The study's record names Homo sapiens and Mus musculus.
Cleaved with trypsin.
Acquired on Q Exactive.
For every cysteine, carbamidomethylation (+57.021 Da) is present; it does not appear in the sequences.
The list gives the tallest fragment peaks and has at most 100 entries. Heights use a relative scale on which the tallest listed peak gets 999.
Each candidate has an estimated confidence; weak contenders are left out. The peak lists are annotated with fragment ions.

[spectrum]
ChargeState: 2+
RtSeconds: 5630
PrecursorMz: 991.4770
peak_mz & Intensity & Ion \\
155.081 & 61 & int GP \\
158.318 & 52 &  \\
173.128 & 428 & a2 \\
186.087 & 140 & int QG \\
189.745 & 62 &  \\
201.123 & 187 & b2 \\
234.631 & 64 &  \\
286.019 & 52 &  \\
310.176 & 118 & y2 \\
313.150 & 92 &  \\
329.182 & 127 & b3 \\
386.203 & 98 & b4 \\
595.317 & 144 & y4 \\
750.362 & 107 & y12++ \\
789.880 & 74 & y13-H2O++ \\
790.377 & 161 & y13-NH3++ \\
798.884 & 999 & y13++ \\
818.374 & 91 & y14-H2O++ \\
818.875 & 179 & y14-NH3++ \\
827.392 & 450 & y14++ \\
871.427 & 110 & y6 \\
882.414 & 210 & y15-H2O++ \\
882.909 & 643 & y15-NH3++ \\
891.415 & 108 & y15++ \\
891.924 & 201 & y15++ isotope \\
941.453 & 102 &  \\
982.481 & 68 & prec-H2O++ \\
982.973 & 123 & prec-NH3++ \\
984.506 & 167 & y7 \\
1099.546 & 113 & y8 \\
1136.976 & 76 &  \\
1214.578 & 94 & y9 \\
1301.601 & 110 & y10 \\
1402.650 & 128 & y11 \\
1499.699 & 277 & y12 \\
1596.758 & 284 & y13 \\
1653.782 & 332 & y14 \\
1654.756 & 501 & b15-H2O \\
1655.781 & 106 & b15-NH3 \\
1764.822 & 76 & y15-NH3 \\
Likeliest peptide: TVQGPPTSDDIFEREYK [0.99]
Mods: none | Molecular formula: C87H132N22O31 | Monoisotopic mass: 1980.9429 Da | Precursor mass error: -1.7 ppm | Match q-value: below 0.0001 | Source protein: Ornithine aminotransferase, mitochondrial (OAT, P04181) | Location: 33-49 | Neutral mass: 1980.939 Da